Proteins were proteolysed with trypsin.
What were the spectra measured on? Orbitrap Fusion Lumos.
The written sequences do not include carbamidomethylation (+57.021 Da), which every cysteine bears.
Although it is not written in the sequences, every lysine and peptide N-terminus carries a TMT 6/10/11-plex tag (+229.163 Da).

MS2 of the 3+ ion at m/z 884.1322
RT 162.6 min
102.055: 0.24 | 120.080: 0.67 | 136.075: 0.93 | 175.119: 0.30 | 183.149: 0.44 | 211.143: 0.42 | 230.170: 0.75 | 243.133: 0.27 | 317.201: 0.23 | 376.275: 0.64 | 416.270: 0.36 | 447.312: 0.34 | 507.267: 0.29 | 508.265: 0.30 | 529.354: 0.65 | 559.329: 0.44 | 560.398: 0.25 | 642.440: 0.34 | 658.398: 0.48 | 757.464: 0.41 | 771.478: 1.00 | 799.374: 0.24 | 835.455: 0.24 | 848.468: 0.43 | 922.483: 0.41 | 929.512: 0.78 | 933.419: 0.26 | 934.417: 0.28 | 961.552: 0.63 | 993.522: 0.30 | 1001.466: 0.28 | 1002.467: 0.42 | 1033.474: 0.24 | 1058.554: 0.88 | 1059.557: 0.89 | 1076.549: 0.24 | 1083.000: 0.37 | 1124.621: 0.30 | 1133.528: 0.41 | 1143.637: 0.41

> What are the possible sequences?
QIFETIYYGALEASCDLAK (confidence 0.99)

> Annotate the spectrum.
mz,ion
136.08,imm Y
230.17,cleaved tag
120.08,imm F
376.28,y1
961.55,b6
658.40,y4-NH3
848.47,b5
922.48,y6
447.31,y2
993.52,y7
1124.62,b7
560.40,y3
835.46,y5
102.06,imm E

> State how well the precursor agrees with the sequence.
The m/z should be 884.1328 in theory, so the error is -0.7 ppm.